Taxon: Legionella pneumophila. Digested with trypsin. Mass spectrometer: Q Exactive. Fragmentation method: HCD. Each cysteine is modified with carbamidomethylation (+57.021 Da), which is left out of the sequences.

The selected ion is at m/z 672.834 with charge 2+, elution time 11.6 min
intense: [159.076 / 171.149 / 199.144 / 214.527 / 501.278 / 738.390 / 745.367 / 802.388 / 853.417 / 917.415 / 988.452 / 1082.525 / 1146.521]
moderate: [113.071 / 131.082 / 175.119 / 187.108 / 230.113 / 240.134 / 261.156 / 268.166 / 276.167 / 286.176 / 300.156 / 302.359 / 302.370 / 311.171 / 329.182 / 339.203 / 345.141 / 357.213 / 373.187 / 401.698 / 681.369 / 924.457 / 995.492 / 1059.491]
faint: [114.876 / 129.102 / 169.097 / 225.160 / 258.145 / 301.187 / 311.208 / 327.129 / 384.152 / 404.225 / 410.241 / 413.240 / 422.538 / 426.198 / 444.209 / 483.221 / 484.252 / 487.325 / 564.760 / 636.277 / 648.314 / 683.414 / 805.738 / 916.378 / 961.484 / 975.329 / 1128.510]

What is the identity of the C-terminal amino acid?
R, that is, arginine.

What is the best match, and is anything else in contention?
  VVSAADGPM(ox)PQTR 99%

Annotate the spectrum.
m/z 171.149: a2
m/z 199.144: b2
m/z 802.388: y7
m/z 1146.521: y11
m/z 501.278: y4
m/z 738.390: y7-CH4SO
m/z 1082.525: y11-CH4SO
m/z 917.415: y8
m/z 988.452: y9
m/z 745.367: y6
m/z 853.417: y8-CH4SO
m/z 159.076: int SA
m/z 329.182: int VSAA
m/z 339.203: b4-H2O
m/z 924.457: y9-CH4SO
m/z 268.166: b3-H2O
m/z 230.113: int QT
m/z 681.369: y6-CH4SO
m/z 286.176: b3
m/z 345.141: int SAAD
m/z 175.119: y1
m/z 187.108: int VS
m/z 131.082: int SA-CO
m/z 995.492: y10-CH4SO
m/z 276.167: y2
m/z 1059.491: y10
m/z 240.134: int VSA-H2O
m/z 357.213: b4
m/z 401.698: y7++
m/z 373.187: y6++
m/z 258.145: int VSA
m/z 1128.510: y11-H2O
m/z 410.241: b5-H2O
m/z 648.314: y5
m/z 484.252: y4-NH3
m/z 169.097: int VS-H2O
m/z 564.760: y11-H2O++
m/z 404.225: y3